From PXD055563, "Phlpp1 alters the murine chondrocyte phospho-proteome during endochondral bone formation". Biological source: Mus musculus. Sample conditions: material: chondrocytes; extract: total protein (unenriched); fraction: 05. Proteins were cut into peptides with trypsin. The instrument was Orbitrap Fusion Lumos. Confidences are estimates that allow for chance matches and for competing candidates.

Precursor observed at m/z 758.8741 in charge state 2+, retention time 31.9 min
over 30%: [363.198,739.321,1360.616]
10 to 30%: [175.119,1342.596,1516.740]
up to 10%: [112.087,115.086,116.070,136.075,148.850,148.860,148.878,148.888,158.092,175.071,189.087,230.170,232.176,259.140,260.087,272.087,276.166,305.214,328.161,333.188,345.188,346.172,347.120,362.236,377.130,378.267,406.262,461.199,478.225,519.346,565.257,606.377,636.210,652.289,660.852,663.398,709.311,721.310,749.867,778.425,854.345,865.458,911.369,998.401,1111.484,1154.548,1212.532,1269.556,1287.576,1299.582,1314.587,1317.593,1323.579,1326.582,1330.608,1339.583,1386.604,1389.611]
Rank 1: [+304.2071]-TLSGDSSSDSTR, 0.99
Modifications: a TMTpro tag on the N-terminus | Chemical formula: C53[13C]7H102N16[15N]2O27 | Calculated mass: 1515.7337 Da | Precursor error: -0.1 ppm | Matched intensity: 54% | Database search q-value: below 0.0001 | Species: Mus musculus | Observed mass: 1515.734 Da
Explained peaks: y1 at 175.119, y2 at 276.166, y3 at 363.198, y4 at 478.225, y5 at 565.257, y6 at 652.289, y7 at 739.321, y8 at 854.345, y9 at 911.369, y10 at 998.401, y11 at 1111.484, b1 at 406.262, b2 at 519.346, b3 at 606.377, b4 at 663.398, b5 at 778.425, b6 at 865.458, b9 at 1154.548, y1-NH3 at 158.092, y2-NH3 at 259.140, y3-H2O at 345.188, y3-NH3 at 346.172, y4-NH3 at 461.199, y7-H2O at 721.310, a1 at 378.267, prec-H2O²⁺ at 749.867, prec at 1516.740, SS internal at 175.071, ST internal at 189.087, SGD internal at 260.087, SGDS internal at 347.120, DSSS internal at 377.130, immonium R-NH3 at 112.087, intact tag at 305.214